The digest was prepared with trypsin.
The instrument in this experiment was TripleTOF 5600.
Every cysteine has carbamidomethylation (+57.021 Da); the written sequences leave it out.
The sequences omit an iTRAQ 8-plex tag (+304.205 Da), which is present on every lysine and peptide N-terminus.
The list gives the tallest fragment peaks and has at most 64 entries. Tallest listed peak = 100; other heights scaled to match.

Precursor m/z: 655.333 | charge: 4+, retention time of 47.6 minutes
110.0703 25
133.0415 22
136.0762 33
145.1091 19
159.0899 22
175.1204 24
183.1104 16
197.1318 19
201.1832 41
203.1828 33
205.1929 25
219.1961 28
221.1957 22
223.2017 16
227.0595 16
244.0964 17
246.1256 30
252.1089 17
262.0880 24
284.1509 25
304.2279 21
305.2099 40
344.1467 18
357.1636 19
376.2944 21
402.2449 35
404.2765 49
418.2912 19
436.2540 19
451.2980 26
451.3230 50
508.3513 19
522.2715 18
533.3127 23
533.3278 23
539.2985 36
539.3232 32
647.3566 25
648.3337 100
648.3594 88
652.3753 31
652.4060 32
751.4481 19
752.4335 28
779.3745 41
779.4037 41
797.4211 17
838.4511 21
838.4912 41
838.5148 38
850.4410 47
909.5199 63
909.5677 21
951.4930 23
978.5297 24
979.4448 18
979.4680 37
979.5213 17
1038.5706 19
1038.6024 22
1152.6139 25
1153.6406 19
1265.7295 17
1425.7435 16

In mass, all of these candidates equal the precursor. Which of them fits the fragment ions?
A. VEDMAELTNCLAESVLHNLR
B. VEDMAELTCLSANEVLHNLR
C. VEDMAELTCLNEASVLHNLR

The answer is C, VEDMAELTCLNEASVLHNLR. b and y ions matched in the spectrum: 13 for A, 12 for B and 15 for C.

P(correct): 0.99
Interpreted peaks: 110.0703 = Imm-H, 133.0415 = Imm-C(cam), 175.1204 = y1, 402.2449 = y3, 404.2765 = b1, 522.2715 = y4-NH3, 533.3278 = b2, 539.2985 = y4, 648.3594 = b3, 751.4481 = y6, 779.4037 = b4, 838.4912 = y7, 850.4410 = b5, 909.5199 = y8, 979.4680 = b6, 1038.5706 = y9, 1152.6139 = y10, 1425.7435 = y12